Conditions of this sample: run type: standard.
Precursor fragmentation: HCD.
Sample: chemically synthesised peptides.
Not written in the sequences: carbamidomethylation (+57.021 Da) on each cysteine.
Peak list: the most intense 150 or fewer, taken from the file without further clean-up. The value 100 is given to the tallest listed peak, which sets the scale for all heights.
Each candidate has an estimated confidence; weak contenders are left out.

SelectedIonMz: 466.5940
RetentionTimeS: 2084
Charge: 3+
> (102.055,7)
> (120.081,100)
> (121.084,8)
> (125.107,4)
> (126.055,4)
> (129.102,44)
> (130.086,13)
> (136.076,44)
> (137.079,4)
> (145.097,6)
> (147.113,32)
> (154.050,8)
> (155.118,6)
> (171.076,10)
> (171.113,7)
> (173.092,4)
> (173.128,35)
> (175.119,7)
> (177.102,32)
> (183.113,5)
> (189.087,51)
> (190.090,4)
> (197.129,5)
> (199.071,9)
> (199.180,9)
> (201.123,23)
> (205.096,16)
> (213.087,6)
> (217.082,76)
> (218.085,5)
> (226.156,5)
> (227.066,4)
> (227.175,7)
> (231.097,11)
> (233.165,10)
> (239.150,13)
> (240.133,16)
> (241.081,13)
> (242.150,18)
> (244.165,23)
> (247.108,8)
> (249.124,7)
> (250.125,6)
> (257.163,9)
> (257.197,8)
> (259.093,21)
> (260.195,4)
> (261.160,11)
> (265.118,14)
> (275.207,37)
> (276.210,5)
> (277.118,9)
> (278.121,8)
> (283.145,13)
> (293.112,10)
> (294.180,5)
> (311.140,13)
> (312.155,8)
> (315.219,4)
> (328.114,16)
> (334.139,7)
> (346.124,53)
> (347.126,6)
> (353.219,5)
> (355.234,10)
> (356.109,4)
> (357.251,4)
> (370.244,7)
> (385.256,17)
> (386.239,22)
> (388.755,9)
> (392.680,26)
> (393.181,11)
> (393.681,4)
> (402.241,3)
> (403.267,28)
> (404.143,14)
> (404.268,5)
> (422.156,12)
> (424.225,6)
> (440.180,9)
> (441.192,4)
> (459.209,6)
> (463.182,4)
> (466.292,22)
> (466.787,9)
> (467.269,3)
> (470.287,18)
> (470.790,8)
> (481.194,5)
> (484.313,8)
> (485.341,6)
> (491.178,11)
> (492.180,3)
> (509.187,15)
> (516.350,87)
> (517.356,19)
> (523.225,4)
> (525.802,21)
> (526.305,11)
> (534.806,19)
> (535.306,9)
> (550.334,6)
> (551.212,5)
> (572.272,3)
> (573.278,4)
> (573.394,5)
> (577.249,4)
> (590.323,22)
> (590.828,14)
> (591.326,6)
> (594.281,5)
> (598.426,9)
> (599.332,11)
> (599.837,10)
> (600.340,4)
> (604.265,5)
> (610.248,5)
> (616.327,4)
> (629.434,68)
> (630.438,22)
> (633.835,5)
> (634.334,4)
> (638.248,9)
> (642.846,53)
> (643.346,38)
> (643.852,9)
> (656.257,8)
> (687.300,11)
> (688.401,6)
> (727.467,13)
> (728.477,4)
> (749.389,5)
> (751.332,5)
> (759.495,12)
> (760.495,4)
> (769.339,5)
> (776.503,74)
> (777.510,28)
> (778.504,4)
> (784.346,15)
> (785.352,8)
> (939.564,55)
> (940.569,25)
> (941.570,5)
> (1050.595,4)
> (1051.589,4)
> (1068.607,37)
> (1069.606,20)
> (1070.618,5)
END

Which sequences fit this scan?
LSEEYFILQKK
ID confidence: 0.99

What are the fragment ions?
147.113 -> y1 | 275.207 -> y2 | 403.267 -> y3 | 516.350 -> y4 | 629.434 -> y5 | 315.219 -> y5++ | 776.503 -> y6 | 388.755 -> y6++ | 939.564 -> y7 | 470.287 -> y7++ | 1068.607 -> y8 | 534.806 -> y8++ | 599.332 -> y9++ | 642.846 -> y10++ | 201.123 -> b2 | 459.209 -> b4 | 769.339 -> b6 | 129.102 -> y1-H2O | 130.086 -> y1-NH3 | 257.197 -> y2-H2O | 385.256 -> y3-H2O | 386.239 -> y3-NH3 | 1050.595 -> y8-H2O | 525.802 -> y8-H2O++ | 590.323 -> y9-H2O++ | 633.835 -> y10-H2O++ | 183.113 -> b2-H2O | 312.155 -> b3-H2O | 604.265 -> b5-H2O | 751.332 -> b6-H2O | 173.128 -> a2 | 189.087 -> SE-CO internal | 199.071 -> SE-H2O internal | 199.180 -> IL-CO internal | 217.082 -> SE internal | 227.175 -> IL internal | 231.097 -> EE-CO internal | 233.165 -> FI-CO internal | 241.081 -> EE-H2O internal | 242.150 -> LQ internal | 259.093 -> EE internal | 261.160 -> FI internal | 265.118 -> EY-CO internal | 283.145 -> YF-CO internal | 293.112 -> EY internal | 311.140 -> YF internal | 328.114 -> SEE-H2O internal | 346.124 -> SEE internal | 355.234 -> ILQ internal | 370.244 -> LQK internal | 404.143 -> EEY-H2O internal | 422.156 -> EEY internal | 424.225 -> YFI internal | 440.180 -> EYF internal | 509.187 -> SEEY internal | 102.055 -> imm(E) | 120.081 -> imm(F) | 136.076 -> imm(Y) | 121.084 -> imm(F) iso1 | 137.079 -> imm(Y) iso1 | 190.090 -> SE-CO internal iso1 | 218.085 -> SE internal iso1 | 276.210 -> y2 iso1 | 347.126 -> SEE internal iso1 | 404.268 -> y3 iso1 | 470.790 -> y7++ iso1 | 517.356 -> y4 iso1 | 526.305 -> y8-H2O++ iso1 | 535.306 -> y8++ iso1 | 590.828 -> y9-H2O++ iso1 | 591.326 -> y9-H2O++ iso2 | 599.837 -> y9++ iso1 | 600.340 -> y9++ iso2 | 630.438 -> y5 iso1 | 634.334 -> y10-H2O++ iso1 | 643.346 -> y10++ iso1 | 643.852 -> y10++ iso2 | 777.510 -> y6 iso1 | 940.569 -> y7 iso1 | 941.570 -> y7 iso2 | 1051.589 -> y8-H2O iso1 | 1069.606 -> y8 iso1 | 1070.618 -> y8 iso2

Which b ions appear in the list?
b2, b4 and b6.

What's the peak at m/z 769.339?
Identity of m/z 769.339: b6 - the first 6 residues (LSEEYF), charge 1+.

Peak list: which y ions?
y1, y2, y3, y4, y5, y6, y7, y8, y9 and y10.